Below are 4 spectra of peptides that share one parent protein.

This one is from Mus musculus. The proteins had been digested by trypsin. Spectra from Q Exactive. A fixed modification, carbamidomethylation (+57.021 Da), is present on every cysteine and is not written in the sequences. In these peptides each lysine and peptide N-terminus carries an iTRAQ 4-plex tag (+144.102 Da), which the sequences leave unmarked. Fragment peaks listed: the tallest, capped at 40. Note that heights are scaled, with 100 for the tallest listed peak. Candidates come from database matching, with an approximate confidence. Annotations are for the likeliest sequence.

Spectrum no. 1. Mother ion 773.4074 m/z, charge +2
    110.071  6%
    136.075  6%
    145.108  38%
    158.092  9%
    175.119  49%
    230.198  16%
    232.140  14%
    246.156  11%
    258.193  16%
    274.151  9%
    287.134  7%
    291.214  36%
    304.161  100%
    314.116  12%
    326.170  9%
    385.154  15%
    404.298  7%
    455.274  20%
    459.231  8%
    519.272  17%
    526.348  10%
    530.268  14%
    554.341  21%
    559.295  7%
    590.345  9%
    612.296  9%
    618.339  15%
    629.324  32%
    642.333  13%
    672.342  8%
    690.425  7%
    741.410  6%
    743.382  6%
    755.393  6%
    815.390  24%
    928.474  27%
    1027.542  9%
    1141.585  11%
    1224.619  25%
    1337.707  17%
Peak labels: 175.12 = y1 | 304.16 = y2 | 629.32 = y5 | 815.39 = y7 | 928.47 = y8 | 1027.54 = y9 | 1141.59 = y10 | 258.19 = b1 | 519.27 = b3 | 618.34 = b4 | 158.09 = y1-17 | 287.13 = y2-17 | 612.30 = y5-17 | 1224.62 = y11-64 | 455.27 = b3-64 | 554.34 = b4-64 | 230.20 = a1 | 590.35 = a4 | 741.41 = parent-64(2+) | 326.17 = internal PID | 145.11 = cleaved tag
ID: IM[Oxidation]NVIGEPIDER (0.99)

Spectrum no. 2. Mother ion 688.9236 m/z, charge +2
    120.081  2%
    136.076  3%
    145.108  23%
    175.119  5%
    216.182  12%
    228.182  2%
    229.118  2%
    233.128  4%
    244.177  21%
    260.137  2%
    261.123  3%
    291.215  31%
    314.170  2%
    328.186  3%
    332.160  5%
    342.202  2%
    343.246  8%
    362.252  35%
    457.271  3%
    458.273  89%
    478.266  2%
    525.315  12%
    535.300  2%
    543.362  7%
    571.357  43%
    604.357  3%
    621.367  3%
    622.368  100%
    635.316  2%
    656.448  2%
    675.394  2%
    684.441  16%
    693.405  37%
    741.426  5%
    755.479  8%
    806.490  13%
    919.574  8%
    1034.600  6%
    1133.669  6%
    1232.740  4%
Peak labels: 291.22 = y1 | 362.25 = y2 | 525.32 = y3 | 622.37 = y4 | 693.41 = y5 | 806.49 = y6 | 919.57 = y7 | 1034.60 = y8 | 1133.67 = y9 | 244.18 = b1 | 343.25 = b2 | 458.27 = b3 | 571.36 = b4 | 684.44 = b5 | 755.48 = b6 | 604.36 = y4-18 | 216.18 = a1 | 543.36 = a4 | 656.45 = a5 | 229.12 = internal DL | 233.13 = internal PY-28 | 261.12 = internal PY | 328.19 = internal VDL | 332.16 = internal APY | 342.20 = internal DLL | 136.08 = Y immonium | 145.11 = cleaved tag
ID: VVDLLAPYAK (0.99)

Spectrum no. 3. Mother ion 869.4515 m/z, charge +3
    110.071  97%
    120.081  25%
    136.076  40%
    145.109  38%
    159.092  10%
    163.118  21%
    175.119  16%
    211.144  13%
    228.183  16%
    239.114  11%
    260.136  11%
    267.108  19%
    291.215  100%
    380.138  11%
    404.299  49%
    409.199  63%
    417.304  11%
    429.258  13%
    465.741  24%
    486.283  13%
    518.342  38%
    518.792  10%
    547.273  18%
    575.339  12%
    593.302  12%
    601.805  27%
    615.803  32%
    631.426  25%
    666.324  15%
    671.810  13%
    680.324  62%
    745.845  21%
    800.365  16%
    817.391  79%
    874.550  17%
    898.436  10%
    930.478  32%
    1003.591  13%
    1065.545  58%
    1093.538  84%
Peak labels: 291.22 = y1 | 404.30 = y2 | 518.34 = y3 | 631.43 = y4 | 874.55 = y7 | 1003.59 = y8 | 817.39 = b6 | 409.20 = b6(2+) | 930.48 = b7 | 465.74 = b7(2+) | 1093.54 = b8 | 547.27 = b8(2+) | 615.80 = b9(2+) | 680.32 = b10(2+) | 745.85 = b11(2+) | 800.37 = b6-17 | 671.81 = b10-17(2+) | 1065.55 = a8 | 239.11 = internal HE-28 | 267.11 = internal HE | 110.07 = H immonium | 136.08 = Y immonium | 145.11 = cleaved tag
ID: TREGNDLYHEMIESGVINLK (0.99)

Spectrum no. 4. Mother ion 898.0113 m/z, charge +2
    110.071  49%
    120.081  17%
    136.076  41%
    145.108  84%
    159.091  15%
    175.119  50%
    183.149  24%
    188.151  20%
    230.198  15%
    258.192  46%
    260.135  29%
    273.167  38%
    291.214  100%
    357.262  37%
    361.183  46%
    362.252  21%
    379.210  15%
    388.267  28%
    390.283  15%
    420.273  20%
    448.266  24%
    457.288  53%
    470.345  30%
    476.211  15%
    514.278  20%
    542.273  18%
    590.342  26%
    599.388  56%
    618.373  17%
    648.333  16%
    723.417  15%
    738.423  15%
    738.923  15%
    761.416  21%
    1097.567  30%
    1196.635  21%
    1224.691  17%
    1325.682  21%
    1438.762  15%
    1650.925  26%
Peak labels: 175.12 = y1 | 648.33 = y6 | 761.42 = y7 | 1097.57 = y10 | 1196.64 = y11 | 1325.68 = y12 | 1438.76 = y13 | 258.19 = b1 | 357.26 = b2 | 470.35 = b3 | 599.39 = b4 | 230.20 = a1 | 379.21 = internal QHL | 110.07 = H immonium | 145.11 = cleaved tag
ID: LVLEVAQHLGESTVR (0.99)

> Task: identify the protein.
ATP synthase F(1) complex catalytic subunit beta, mitochondrial (Atp5f1b, P56480).

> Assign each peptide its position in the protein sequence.
LVLEVAQHLGESTVR (95-109), IMNVIGEPIDER (144-155), VVDLLAPYAK (189-198), TREGNDLYHEMIESGVINLK (240-259).

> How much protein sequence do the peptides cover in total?
57 of the 529 residues, or 11%.